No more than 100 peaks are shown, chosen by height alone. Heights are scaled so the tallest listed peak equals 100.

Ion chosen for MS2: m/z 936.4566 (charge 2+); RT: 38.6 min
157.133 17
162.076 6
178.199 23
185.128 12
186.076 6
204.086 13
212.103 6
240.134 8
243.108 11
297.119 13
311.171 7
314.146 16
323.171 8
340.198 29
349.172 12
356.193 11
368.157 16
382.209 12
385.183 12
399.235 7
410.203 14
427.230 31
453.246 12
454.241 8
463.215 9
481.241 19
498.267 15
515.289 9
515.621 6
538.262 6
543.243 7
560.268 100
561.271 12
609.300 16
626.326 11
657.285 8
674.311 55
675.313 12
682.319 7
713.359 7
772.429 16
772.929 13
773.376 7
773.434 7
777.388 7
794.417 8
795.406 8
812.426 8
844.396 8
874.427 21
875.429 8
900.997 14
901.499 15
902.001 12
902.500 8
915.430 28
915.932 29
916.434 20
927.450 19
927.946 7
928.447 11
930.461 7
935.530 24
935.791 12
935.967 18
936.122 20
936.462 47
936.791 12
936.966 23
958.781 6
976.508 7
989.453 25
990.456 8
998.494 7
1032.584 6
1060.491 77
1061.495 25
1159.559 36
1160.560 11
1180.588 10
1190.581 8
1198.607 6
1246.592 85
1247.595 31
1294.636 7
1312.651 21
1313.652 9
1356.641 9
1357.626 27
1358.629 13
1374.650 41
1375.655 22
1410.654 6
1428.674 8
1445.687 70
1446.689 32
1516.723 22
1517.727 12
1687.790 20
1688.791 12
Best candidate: AIGNAAQSVADTVNPNKSD
Estimated probability: 99%
Mods: none; Chemical formula: C76H126N24O31; Calculated monoisotopic mass: 1870.9021 Da; Mass error: -1.8 ppm; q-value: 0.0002; Order not fixed by the main ion series: A1-I2, G3-N4, K17-D19
Assigned peaks:
| m/z | ion |
|---|---|
| 349.172 | y3 |
| 463.215 | y4 |
| 560.268 | y5 |
| 674.311 | y6 |
| 773.376 | y7 |
| 874.427 | y8 |
| 989.453 | y9 |
| 1060.491 | y10 |
| 1159.559 | y11 |
| 1246.592 | y12 |
| 1374.650 | y13 |
| 1445.687 | y14 |
| 1516.723 | y15 |
| 1687.790 | y17 |
| 844.396 | y17++ |
| 185.128 | b2 |
| 356.193 | b4 |
| 427.230 | b5 |
| 498.267 | b6 |
| 626.326 | b7 |
| 713.359 | b8 |
| 812.426 | b9 |
| 998.494 | b11 |
| 1198.607 | b13 |
| 1312.651 | b14 |
| 543.243 | y5-NH3 |
| 657.285 | y6-NH3 |
| 1356.641 | y13-H2O |
| 1357.626 | y13-NH3 |
| 410.203 | b5-NH3 |
| 481.241 | b6-NH3 |
| 609.300 | b7-NH3 |
| 794.417 | b9-H2O |
| 795.406 | b9-NH3 |
| 1180.588 | b13-H2O |
| 1294.636 | b14-H2O |
| 157.133 | a2 |
| 399.235 | a5 |
| 927.450 | parent-H2O++ |
| 936.462 | parent++ |
| 212.103 | internal-NP |
| 243.108 | internal-GNA |
| 311.171 | internal-VNP |
| 314.146 | internal-GNAA |
| 340.198 | internal-PNK |
| 385.183 | internal-NAAQ |
| 454.241 | internal-NPNK |
| 561.271 | y5 isotope |
| 675.313 | y6 isotope |
| 875.429 | y8 isotope |
| 927.946 | parent-H2O++ isotope |
| 928.447 | parent-H2O++ 2nd isotope |
| 936.966 | parent++ isotope |
| 990.456 | y9 isotope |
| 1061.495 | y10 isotope |
| 1160.560 | y11 isotope |
| 1247.595 | y12 isotope |
| 1313.652 | b14 isotope |
| 1358.629 | y13-NH3 isotope |
| 1375.655 | y13 isotope |
| 1446.689 | y14 isotope |
| 1517.727 | y15 isotope |
| 1688.791 | y17 isotope |

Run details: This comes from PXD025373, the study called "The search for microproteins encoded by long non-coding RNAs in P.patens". This sample is of Physcomitrium patens origin. Conditions of this sample: material: gametophore; extract: endogenous peptides. Which protease was used? None; the peptides were measured undigested. The peptide ions were fragmented by HCD; the mass spectrometer was Q Exactive HF.